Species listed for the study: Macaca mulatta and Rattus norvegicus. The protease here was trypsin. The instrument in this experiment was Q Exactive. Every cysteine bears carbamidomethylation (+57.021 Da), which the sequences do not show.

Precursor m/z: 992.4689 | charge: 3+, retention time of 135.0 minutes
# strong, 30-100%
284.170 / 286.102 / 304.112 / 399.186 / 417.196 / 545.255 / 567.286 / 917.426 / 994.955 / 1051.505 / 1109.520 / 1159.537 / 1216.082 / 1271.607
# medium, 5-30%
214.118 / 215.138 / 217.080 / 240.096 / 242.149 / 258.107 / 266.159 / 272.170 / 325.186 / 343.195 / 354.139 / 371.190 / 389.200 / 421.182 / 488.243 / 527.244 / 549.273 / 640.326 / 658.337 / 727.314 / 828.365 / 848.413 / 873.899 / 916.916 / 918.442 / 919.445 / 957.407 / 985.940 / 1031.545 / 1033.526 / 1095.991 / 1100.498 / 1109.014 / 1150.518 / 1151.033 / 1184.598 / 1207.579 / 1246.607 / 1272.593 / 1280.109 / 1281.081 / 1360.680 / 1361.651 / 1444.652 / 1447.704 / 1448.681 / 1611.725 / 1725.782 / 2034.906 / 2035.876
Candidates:
- SDTLQITDLGVSGAREEFVETCPGEHK (99%)
Mods: only the fixed ones | Calculated monoisotopic mass: 2974.3978 Da | Intensity explained: 75% | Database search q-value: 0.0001 | Neutral mass: 2974.385 Da | Order not fixed by the main ion series: S1-T3, G10-V11, S12-V19, P23-E25, H26-K27
Ions assigned:
internal TL	215.138
internal DT	217.080
internal LQ	242.149
y2-H2O	266.159
y2	284.170
b3-H2O	286.102
b3	304.112
internal TLQ-H2O	325.186
internal TLQ	343.195
a4	389.200
b4-H2O	399.186
b4	417.196
internal PGEH	421.182
b5-H2O	527.244
b5	545.255
y5-H2O	549.273
y5	567.286
b6-H2O	640.326
b6	658.337
y6	727.314
y7	828.365
y16 2+	916.916
y16 2+ isotope	917.426
y8	957.407
y18-H2O 2+	985.940
y18 2+	994.955
y19 2+	1051.505
y20-NH3 2+	1100.498
y20 2+	1109.014
y20 2+ isotope	1109.520
y21-H2O 2+	1150.518
y21-NH3 2+	1151.033
y21 2+	1159.537
y22-NH3 2+	1207.579
y22 2+	1216.082
y23-NH3 2+	1271.607
y23 2+	1280.109